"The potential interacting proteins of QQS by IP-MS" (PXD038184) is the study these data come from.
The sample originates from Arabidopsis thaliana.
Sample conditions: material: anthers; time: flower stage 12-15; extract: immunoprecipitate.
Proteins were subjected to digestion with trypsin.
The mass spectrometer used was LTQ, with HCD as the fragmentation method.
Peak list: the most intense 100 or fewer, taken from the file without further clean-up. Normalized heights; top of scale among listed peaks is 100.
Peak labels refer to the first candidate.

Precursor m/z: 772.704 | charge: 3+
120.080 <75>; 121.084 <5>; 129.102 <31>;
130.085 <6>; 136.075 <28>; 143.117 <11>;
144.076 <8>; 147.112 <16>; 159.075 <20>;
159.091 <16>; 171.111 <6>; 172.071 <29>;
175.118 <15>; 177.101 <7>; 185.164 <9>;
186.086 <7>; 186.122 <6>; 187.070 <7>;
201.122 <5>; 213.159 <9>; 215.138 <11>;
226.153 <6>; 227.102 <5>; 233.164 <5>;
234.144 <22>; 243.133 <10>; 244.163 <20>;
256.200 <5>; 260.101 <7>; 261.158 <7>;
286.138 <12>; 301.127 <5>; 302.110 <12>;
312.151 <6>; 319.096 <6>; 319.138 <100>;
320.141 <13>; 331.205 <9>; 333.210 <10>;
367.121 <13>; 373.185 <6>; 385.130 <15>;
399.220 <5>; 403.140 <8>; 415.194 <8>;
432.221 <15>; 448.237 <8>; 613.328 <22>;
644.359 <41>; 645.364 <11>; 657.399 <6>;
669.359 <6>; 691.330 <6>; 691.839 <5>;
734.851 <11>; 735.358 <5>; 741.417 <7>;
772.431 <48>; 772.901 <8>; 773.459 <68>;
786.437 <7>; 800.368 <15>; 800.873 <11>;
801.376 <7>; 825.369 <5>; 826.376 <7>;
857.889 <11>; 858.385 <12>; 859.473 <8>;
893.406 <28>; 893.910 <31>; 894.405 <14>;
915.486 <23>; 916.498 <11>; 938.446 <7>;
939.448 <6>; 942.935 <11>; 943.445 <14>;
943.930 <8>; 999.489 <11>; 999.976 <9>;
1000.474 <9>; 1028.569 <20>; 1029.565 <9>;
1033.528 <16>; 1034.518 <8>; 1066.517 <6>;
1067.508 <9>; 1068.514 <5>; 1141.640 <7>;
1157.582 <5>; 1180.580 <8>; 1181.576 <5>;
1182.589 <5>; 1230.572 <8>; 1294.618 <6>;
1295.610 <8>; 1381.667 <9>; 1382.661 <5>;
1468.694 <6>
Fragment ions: y(1) +K at 147.11, y(2) +S at 234.14, y(3) +V at 333.21, y(4) +D at 448.24, y(6) +PV at 644.36, y(8) +SK at 859.47, y(9) +C[Propionamide] at 1033.53, y(10) +F at 1180.58, y(11) +N at 1294.62, y(12) +S at 1381.67, y(12)(2+) at 691.33, y(13) +S at 1468.69, y(13)(2+) at 734.85, y(14)(2+) +M at 800.37, y(15)(2+) +D at 857.89, y(16)(2+) +A at 893.41, y(17)(2+) +V at 942.94, y(18)(2+) +L at 999.49, b(2) +NG at 172.07, b(3) +F at 319.14, b(4) +L at 432.22, y(1)-H2O at 129.10, y(1)-NH3 at 130.09, b(3)-H2O at 301.13, b(3)-NH3 at 302.11, b(4)-NH3 at 415.19, a(2) at 144.08, int(VA-CO) at 143.12, int(AD-CO) at 159.08, int(VA) at 171.11, int(LV-CO) at 185.16, int(AD) at 187.07, int(LV) at 213.16, int(KP) at 226.15, int(FL-CO) at 233.16, int(FL) at 261.16, int(VAD) at 286.14, int(PVD) at 312.15, int(LVAD) at 399.22, imm(F) at 120.08, imm(F) M+1 at 121.08, b(3) M+1 at 320.14, y(6) M+1 at 645.36, y(13)(2+) M+1 at 735.36, y(14)(2+) M+1 at 800.87, y(14)(2+) M+2 at 801.38, y(15)(2+) M+1 at 858.39, y(16)(2+) M+1 at 893.91, y(16)(2+) M+2 at 894.41, y(17)(2+) M+1 at 943.45, y(10) M+1 at 1181.58, y(10) M+2 at 1182.59, y(12) M+1 at 1382.66
Possible peptides:
* NGFLVADMSSNFC[Propionamide]SKPVDVSK, 90%
Elemental formula: C100H158N26O33S2 | Monoisotopic mass: 2315.0926 Da | Bond coverage: 17 of 20 | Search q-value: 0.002 | Measured neutral mass: 2315.090 Da | Residues whose order the peaks leave open: N1-G2, S14-K15, P16-V17